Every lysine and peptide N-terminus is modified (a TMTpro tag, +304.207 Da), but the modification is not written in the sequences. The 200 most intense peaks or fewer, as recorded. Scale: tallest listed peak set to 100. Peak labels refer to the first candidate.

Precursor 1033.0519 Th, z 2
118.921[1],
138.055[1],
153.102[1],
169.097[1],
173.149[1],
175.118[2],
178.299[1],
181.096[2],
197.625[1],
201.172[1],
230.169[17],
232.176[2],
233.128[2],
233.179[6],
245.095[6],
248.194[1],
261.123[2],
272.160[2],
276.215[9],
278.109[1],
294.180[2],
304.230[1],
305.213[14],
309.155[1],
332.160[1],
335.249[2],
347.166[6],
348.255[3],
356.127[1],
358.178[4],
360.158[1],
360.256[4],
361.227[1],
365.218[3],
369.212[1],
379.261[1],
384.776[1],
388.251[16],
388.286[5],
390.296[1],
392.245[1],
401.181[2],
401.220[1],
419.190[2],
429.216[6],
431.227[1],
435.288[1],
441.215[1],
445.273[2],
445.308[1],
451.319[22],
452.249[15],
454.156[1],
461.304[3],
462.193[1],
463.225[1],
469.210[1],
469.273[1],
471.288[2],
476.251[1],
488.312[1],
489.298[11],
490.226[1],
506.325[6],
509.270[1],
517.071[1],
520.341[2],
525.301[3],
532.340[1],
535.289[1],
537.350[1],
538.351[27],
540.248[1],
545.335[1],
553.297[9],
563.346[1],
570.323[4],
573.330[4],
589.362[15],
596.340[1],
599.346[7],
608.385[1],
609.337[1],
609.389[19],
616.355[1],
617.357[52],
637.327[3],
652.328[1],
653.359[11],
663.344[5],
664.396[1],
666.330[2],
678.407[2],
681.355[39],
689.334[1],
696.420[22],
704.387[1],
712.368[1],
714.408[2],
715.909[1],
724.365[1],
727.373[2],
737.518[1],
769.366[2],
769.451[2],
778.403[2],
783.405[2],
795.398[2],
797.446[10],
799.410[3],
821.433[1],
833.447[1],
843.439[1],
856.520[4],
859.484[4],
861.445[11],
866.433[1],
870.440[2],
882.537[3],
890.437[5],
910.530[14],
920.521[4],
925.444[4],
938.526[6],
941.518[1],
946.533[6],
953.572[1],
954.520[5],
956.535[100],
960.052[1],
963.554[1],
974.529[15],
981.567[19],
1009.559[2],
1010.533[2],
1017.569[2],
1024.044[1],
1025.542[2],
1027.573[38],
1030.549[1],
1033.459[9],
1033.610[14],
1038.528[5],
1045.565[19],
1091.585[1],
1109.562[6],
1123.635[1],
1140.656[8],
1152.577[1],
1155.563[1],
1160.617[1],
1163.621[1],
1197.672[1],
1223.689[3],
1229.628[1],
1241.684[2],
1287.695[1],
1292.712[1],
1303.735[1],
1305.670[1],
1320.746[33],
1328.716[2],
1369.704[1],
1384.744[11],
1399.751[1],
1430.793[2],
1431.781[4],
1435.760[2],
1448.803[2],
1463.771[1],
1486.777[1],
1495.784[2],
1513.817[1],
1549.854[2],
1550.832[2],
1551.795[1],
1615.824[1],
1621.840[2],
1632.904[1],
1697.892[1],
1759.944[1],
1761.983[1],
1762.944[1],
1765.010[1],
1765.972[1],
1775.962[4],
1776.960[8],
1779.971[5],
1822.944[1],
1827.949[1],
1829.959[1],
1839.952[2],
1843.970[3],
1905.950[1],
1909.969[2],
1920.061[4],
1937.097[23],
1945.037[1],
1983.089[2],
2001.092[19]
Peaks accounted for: AP internal = 169.097; PY-CO internal = 233.128; PM[+15.9949] internal = 245.095; PY internal = 261.123; whole tag = 305.213; M[+15.9949]IA internal = 332.160; PM[+15.9949]I internal = 358.178; APYS internal = 419.190; PM[+15.9949]IA internal = 429.216; y1 = 451.319; b1 = 452.249; b2-CH4SO = 489.298; y2-H2O = 520.341; a2 = 525.301; b2-H2O = 535.289; y2 = 538.351; b2 = 553.297; y3 = 609.389; b3-CH4SO = 617.357; a3 = 653.359; b3-H2O = 663.344; y4-H2O = 678.407; b3 = 681.355; PM[+15.9949]IAPY internal = 689.334; y4 = 696.420; b4-CH4SO = 714.408; b4 = 778.403; y5 = 859.484; b5-CH4SO = 861.445; b5 = 925.444; y6-H2O = 938.526; y6 = 956.535; b6-CH4SO = 974.529; y7-H2O = 1009.559; a6 = 1010.533; precursor-H2O++ = 1024.044; y7 = 1027.573; b6 = 1038.528; b7-CH4SO = 1045.565; b7 = 1109.562; y8-NH3 = 1123.635; y8 = 1140.656; y9-CH4SO = 1223.689; y9 = 1287.695; y10-CH4SO = 1320.746; y10 = 1384.744; y11-CH4SO = 1448.803; y11-NH3 = 1495.784; y12-CH4SO = 1549.854
Potential peptides:
  M[+15.9949]TQPM[+15.9949]IAPYSASK [almost certain, 99%]
Modified residues: oxidation on M1 and oxidation on M5; Molecular formula: C78[13C]14H151N17[15N]4O27S2; Bond coverage: 12 of 12; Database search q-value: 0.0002; Protein match: 11-beta-hydroxysteroid dehydrogenase 1 (Hsd11b1, P50172); Location: 175-187; Neutral mass: 2064.089 Da

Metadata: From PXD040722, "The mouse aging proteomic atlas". The biological material was derived from Mus musculus. Sample details: strain: C57BL/6J; genotype: wild type; mixed in run: ages 6, 15, 24 and 30 months. Digest: trypsin. Tandem mass spectra were obtained on Orbitrap Fusion Lumos.